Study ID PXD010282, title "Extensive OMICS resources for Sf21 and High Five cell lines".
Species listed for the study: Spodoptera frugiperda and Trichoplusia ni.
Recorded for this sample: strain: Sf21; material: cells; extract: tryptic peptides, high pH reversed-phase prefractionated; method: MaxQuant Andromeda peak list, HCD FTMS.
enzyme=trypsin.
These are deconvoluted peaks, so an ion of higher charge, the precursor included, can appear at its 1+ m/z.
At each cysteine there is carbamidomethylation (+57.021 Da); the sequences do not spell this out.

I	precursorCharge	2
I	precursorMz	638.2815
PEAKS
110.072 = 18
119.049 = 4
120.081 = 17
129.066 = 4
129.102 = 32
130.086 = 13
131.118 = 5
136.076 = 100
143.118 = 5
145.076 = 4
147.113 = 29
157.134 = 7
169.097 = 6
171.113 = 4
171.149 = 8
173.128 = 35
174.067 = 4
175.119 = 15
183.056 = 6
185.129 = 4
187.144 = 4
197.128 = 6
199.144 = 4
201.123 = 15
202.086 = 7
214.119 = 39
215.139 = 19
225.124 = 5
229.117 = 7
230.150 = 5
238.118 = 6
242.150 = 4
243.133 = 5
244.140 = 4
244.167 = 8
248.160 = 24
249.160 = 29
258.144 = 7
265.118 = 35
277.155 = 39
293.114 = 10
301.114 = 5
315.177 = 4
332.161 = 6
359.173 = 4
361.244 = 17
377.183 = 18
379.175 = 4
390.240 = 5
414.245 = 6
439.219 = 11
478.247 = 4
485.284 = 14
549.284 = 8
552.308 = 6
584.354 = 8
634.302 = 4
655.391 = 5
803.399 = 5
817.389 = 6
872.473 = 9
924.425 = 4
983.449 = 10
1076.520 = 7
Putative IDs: {"YEGENMLYEK": "uncertain"}
Annotation: {"y1": 147.113, "y3": 439.219, "y4": 552.308, "y8": 983.449, "b2": 293.114, "y1-H2O": 129.102, "y1-NH3": 130.086, "y2-H2O": 258.144, "a2": 265.118, "int GEN": 301.114, "int NML": 359.173, "imm(Y)": 136.076}